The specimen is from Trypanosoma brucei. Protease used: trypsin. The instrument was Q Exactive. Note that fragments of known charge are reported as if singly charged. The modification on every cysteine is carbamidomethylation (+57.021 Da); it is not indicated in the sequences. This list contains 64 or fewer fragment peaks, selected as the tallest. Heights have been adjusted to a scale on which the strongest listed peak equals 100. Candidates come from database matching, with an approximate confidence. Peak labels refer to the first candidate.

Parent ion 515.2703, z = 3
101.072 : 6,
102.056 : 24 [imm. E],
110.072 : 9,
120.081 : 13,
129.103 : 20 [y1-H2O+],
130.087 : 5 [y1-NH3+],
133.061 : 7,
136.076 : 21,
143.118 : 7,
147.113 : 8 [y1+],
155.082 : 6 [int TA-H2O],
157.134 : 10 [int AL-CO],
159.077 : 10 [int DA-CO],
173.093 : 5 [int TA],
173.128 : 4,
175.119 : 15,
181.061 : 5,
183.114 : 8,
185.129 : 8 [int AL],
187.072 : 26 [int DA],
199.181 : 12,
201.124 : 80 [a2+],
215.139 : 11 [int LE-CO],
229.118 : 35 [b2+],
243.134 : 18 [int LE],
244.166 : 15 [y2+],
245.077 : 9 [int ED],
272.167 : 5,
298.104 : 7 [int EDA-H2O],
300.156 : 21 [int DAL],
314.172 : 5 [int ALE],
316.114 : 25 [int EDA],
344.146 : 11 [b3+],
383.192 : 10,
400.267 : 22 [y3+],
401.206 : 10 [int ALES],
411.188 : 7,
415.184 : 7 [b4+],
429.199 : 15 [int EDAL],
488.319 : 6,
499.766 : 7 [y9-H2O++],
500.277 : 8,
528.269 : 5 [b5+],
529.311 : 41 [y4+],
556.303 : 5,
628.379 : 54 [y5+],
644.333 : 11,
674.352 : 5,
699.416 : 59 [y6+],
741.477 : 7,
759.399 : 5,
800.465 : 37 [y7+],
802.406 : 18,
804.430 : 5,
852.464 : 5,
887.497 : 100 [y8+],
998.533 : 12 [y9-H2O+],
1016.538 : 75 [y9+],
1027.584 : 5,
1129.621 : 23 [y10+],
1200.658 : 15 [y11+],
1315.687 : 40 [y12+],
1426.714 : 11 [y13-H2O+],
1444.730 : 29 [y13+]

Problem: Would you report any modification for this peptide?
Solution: No, none to report.

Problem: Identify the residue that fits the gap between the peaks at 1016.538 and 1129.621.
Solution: Difference 113.083, in line with leucine or isoleucine (L/I) (residue mass 113.084).

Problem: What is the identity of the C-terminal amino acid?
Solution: K, lysine.

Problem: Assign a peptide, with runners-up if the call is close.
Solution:
- VEDALESTAVERPK: near certain

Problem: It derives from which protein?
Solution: Uncharacterized protein (Tb08.12O16.470, Q57YE5), residues 70 to 83.

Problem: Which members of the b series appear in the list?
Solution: b2, b3, b4 and b5.

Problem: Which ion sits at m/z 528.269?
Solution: m/z 528.269 is identified as b5+, representing the first 5 residues (VEDAL), charge 1+.

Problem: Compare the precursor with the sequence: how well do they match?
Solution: theoretical_mz=515.2703; error=+0.1 ppm.